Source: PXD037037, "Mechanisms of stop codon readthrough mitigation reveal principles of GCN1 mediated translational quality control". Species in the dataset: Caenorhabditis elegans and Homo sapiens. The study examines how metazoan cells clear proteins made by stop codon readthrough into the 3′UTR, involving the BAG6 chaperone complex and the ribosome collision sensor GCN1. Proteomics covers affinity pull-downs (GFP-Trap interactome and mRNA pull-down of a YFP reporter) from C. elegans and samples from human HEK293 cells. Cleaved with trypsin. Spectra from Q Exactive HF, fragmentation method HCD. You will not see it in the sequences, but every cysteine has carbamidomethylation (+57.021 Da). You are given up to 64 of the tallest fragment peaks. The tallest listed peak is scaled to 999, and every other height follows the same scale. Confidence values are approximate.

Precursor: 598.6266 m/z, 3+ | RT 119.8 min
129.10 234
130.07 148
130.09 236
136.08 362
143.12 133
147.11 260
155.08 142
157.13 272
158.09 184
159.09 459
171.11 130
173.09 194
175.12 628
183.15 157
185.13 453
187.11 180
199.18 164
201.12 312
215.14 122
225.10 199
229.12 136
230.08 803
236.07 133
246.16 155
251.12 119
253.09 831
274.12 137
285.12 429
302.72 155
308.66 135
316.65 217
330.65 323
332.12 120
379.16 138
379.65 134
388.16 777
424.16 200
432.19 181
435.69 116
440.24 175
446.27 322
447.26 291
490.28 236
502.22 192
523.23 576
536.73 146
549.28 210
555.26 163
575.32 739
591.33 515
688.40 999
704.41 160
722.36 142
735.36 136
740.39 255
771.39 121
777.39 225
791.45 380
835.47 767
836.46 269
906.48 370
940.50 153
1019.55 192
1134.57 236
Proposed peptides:
* DHGNVHDLDSLTALMR (0.99)
Modifications: none
Elemental formula: C74H120N24O26S
Matched intensity: 37%
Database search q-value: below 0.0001
Protein match: Putative phospholipase B-like 2 (F09B12.3, O62146)
Position in protein: 453-468
Precursor neutral mass: 1792.858 Da
Interpreted peaks:
b(2) 253.09
b(7)^2 388.16
y(1) 175.12
b(5) 523.23
y(5) 591.33
y(7) 791.45
y(8) 906.48
b(6)^2 330.65
y(10) 1134.57
y(4) 490.28
b(4) 424.16
a(2) 225.10
y(9) 1019.55
b(9)^2 502.22
y(1)-NH3 158.09
y(6) 704.41
b(10)-H2O^2 536.73
b(7)-H2O^2 379.16
b(7)-NH3^2 379.65
y(14)^2 771.39
b(8)-H2O^2 435.69